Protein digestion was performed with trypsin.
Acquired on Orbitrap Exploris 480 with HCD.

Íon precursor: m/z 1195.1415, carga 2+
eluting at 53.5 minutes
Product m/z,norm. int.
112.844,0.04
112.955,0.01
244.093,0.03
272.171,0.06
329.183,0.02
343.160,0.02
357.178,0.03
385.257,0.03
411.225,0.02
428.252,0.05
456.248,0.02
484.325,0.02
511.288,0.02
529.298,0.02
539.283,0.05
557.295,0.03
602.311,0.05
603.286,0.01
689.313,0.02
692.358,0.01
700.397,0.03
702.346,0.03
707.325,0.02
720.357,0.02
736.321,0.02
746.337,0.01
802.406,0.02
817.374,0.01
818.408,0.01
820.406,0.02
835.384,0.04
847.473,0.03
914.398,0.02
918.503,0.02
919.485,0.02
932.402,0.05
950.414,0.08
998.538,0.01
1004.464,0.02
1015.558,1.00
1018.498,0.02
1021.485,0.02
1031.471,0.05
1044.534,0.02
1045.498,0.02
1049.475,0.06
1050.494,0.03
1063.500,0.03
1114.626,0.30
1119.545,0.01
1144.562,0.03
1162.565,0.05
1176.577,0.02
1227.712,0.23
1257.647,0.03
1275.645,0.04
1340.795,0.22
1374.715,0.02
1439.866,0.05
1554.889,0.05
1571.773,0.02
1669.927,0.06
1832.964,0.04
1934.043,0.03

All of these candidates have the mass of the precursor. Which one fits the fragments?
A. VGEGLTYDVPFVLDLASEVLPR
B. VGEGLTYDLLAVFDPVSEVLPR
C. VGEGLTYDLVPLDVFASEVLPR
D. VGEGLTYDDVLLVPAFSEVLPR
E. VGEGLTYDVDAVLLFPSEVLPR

Candidate D: VGEGLTYDDVLLVPAFSEVLPR. The matched b and y ions number 13 for A, 13 for B, 14 for C, 25 for D and 15 for E.

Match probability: 99%
Peak labels: 1015.558: y9+, 1114.626: y10+, 1227.712: y11+, 1340.795: y12+, 950.414: b9+, 1669.927: y15+, 1049.475: b10+, 272.171: y2+, 1162.565: b11+, 1439.866: y13+, 428.252: a5+, 1031.471: b10-H2O+, 932.402: b9-H2O+, 539.283: b6-H2O+, 1554.889: y14+, 1275.645: b12+, 1832.964: y16+, 835.384: b8+, 1144.562: b11-H2O+, 700.397: y6+, 1934.043: y17+, 1257.647: b12-H2O+, 847.473: y7+, 702.346: b7-H2O+, 385.257: y3+, 244.093: int(GEG), 557.295: b6+, 357.178: int(GEGL), 720.357: b7+, 484.325: y4+, 456.248: b5+, 1021.485: a10+, 918.503: y8+, 343.160: b4+, 529.298: a6+, 1374.715: b13+, 817.374: b8-H2O+, 692.358: a7+, 998.538: y9-NH3+